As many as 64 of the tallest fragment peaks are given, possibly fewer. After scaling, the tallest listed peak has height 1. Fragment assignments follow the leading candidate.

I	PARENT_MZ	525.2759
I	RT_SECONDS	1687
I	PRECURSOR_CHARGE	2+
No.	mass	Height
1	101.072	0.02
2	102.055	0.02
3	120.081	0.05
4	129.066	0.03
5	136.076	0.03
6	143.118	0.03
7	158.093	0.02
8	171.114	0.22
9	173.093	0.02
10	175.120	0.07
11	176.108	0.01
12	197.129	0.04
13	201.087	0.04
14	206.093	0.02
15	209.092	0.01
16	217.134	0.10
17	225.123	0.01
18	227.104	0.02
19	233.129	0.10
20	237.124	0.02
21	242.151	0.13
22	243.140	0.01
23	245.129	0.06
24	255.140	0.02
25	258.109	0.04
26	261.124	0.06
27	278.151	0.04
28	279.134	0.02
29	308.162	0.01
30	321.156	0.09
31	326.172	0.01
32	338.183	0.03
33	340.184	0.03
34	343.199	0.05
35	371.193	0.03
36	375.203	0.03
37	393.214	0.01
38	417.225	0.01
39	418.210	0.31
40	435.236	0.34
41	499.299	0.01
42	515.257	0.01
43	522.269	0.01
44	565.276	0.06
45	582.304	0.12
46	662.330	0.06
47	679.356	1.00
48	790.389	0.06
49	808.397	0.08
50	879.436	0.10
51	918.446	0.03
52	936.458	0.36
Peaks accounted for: y1 +R at 175.120; y2 +Y at 338.183; y3 +P at 435.236; y4 +F at 582.304; y5 +P at 679.356; y5²⁺ at 340.184; y6 +E at 808.397; y7 +A at 879.436; y8 +G at 936.458; b2 +LG at 171.114; b3 +A at 242.151; b4 +E at 371.193; y1-NH3 at 158.093; y2-NH3 at 321.156; y3-H2O at 417.225; y3-NH3 at 418.210; y4-NH3 at 565.276; y5-NH3 at 662.330; y6-H2O at 790.389; y8-H2O at 918.446; a2 at 143.118; a4 at 343.199; GA-CO internal at 101.072; GA internal at 129.066; AE-CO internal at 173.093; AE internal at 201.087; EP-H2O internal at 209.092; PF-CO internal at 217.134; EP internal at 227.104; PY-CO internal at 233.129; PF internal at 245.129; GAE internal at 258.109; PY internal at 261.124; imm E at 102.055; imm F at 120.081; imm Y at 136.076
Hits:
#1 LGAEPFPYR, probability 0.99
Chemical formula: C50H72N12O13 | Calculated monoisotopic mass: 1048.5342 Da | Error: +2.9 ppm | Bond coverage: 8 of 8 | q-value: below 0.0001 | Neutral mass: 1048.537 Da

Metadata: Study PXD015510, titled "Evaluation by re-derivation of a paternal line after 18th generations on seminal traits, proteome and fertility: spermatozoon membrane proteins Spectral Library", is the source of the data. The origin of the sample is Oryctolagus cuniculus cuniculus. The study asks whether 18 generations of selection for daily growth in a paternal rabbit line changed seminal traits, seminal plasma and sperm proteome, and fertility, comparing two groups re-derived from vitrified embryos. This dataset is the spectral library for spermatozoon membrane proteins, built from a pool of all membrane samples. Sample details: strain: paternal line R; material: spermatozoa. Protease for the digest: trypsin. What were the spectra measured on? TripleTOF 5600.